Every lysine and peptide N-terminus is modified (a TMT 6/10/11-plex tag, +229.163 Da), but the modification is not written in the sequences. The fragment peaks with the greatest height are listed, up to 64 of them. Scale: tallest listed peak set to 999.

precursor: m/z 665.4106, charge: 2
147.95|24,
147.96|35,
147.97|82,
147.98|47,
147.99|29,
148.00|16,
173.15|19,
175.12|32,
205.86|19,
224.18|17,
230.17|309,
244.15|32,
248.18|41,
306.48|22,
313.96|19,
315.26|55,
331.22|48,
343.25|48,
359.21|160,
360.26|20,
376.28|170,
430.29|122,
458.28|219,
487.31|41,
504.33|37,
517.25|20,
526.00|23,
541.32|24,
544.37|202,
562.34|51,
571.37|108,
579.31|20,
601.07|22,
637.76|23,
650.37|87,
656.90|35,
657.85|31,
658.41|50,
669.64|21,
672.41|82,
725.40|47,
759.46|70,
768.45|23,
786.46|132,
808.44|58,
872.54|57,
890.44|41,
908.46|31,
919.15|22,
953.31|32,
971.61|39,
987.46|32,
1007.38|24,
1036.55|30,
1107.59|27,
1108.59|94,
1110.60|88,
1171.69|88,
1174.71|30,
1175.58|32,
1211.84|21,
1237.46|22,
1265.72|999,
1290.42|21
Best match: EVLTNPAK (confident)
Chemical formula: C54[13C]8H106N12[15N]2O17; Matched intensity: 40%; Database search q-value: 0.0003; Precursor neutral mass: 1328.807 Da; Stretches of unproven order: P6-A7
Annotated peaks:
* 230.17 = whole tag
* 331.22 = a1
* 359.21 = b1
* 376.28 = y1
* 430.29 = a2
* 458.28 = b2
* 544.37 = y3
* 571.37 = b3
* 656.90 = precursor-NH3^2
* 658.41 = y4
* 672.41 = b4
* 759.46 = y5
* 768.45 = b5-H2O
* 786.46 = b5
* 872.54 = y6
* 971.61 = y7

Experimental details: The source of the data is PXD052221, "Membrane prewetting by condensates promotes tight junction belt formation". Source organism: Canis lupus familiaris. Conditions of this sample: strain: MDCK-II. The digest was prepared with trypsin. The peptides were measured on Orbitrap Fusion Lumos.